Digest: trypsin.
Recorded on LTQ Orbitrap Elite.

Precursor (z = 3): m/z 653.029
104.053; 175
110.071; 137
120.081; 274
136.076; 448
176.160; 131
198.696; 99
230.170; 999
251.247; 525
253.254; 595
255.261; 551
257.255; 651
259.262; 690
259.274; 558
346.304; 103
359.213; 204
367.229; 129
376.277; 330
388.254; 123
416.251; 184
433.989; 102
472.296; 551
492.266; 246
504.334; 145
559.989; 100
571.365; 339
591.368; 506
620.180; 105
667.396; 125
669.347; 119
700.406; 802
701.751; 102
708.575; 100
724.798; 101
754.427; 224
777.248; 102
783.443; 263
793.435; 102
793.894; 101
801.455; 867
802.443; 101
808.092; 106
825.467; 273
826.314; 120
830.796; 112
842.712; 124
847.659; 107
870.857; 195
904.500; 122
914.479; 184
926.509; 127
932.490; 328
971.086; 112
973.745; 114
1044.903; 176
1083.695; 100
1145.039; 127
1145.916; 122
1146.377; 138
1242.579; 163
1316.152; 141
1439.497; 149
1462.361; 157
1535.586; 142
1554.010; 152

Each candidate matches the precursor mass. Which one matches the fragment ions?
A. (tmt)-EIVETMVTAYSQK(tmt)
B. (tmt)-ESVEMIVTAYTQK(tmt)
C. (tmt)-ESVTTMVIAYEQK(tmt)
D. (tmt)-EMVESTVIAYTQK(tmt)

Select A ((tmt)-EIVETMVTAYSQK(tmt)). How many b and y ions match? 12 for A, 3 for B, 3 for C and 3 for D.

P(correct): 99%
Interpreted peaks: M immonium = 104.05; Y immonium = 136.08; intact tag = 230.17; b1 = 359.21; y1 = 376.28; b2 = 472.30; y2 = 504.33; b3 = 571.37; y3 = 591.37; b4 = 700.41; y4 = 754.43; b5-H2O = 783.44; b5 = 801.46; y5 = 825.47; a6 = 904.50; b6-H2O = 914.48; y6 = 926.51; b6 = 932.49